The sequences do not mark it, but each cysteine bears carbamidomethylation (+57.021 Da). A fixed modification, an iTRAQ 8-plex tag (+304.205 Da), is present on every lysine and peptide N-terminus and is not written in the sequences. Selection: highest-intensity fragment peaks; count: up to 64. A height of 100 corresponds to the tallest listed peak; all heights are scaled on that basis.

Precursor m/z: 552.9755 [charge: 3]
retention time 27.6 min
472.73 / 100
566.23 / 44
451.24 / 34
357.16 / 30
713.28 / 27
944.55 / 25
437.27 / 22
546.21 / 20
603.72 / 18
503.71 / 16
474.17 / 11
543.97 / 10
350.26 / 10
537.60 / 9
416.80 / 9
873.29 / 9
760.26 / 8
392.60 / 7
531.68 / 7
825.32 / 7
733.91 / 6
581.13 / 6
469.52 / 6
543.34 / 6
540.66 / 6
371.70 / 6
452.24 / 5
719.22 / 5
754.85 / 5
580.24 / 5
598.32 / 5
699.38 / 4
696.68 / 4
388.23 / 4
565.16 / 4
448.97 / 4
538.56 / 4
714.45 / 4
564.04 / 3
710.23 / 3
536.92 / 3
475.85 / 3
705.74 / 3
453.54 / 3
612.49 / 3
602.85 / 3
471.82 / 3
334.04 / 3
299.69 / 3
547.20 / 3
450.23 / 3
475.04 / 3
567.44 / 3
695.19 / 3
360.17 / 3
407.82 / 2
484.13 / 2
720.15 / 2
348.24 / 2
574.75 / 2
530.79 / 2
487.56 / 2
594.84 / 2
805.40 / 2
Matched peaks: 451.24 -> y1+, 566.23 -> y2+, 713.28 -> y3+, 357.16 -> y3++, 392.60 -> y4++, 760.26 -> b3+, 873.29 -> b4+, 437.27 -> b4++, 944.55 -> b5+, 472.73 -> b5++, 546.21 -> b6++, 603.72 -> b7++, 452.24 -> y1+ M+1, 714.45 -> y3+ M+1
Rank 1: YYELAFDK - confident, 99%
Modifications: only the fixed ones
Chemical formula: C65[13C]14H117N15[15N]2O21
Monoisotopic mass: 1655.9020 Da
Precursor error: +1.6 ppm
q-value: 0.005
Species: Saccharomyces cerevisiae
Observed mass: 1655.905 Da
Order not shown by the fragments: Y1-E3

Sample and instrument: Origin (species): Saccharomyces cerevisiae. The digesting enzyme was trypsin. Which fragmentation method? CID. Fragment m/z values are accurate only to about 0.5.